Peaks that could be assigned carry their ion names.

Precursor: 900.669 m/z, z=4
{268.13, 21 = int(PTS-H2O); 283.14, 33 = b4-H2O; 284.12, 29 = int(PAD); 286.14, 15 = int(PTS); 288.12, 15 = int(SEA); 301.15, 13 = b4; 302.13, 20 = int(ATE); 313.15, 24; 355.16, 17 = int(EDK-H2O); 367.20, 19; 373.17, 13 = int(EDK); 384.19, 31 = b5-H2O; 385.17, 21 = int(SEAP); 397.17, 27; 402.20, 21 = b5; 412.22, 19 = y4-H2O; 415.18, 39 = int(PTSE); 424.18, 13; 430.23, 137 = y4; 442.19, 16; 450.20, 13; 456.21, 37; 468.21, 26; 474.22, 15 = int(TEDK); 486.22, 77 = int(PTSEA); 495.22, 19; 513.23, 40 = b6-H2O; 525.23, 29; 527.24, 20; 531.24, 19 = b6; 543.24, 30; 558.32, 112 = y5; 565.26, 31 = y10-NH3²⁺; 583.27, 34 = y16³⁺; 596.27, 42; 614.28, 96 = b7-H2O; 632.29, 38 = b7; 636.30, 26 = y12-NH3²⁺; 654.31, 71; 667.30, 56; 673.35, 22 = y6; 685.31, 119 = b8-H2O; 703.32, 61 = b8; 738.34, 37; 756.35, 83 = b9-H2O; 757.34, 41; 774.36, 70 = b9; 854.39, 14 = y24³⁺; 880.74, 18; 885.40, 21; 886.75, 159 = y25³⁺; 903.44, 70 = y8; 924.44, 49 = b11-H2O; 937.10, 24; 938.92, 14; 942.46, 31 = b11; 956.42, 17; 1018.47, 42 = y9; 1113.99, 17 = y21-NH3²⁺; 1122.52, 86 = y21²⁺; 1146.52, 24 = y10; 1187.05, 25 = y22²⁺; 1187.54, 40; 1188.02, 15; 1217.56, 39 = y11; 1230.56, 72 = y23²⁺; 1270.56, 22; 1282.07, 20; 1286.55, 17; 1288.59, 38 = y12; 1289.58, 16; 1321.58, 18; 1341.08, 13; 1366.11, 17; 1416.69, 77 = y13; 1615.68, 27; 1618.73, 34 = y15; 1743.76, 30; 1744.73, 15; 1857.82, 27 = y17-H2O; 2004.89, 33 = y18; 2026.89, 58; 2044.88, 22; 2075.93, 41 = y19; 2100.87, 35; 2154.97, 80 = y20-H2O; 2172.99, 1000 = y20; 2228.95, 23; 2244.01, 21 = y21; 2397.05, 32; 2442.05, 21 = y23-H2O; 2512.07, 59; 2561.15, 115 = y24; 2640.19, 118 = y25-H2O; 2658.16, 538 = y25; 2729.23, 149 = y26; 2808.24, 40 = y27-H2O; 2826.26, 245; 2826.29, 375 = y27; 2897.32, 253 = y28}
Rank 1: AASATETAAPAPTSEAPAEQESDKAAQDTEDKPADK
Match probability: 0.99
Alternative assignments: none
Modified residues: none
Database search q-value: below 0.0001
Protein's organism: Sordaria macrospora

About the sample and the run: The sample was obtained from Sordaria macrospora. Sample conditions: strain: R19027 (wild type); genotype: wild type; genome: PRJNA391581; material: mycelium; time: 7 days; medium: BMM liquid medium; method: trypsin digestion, pH 8. Digestion enzyme: trypsin.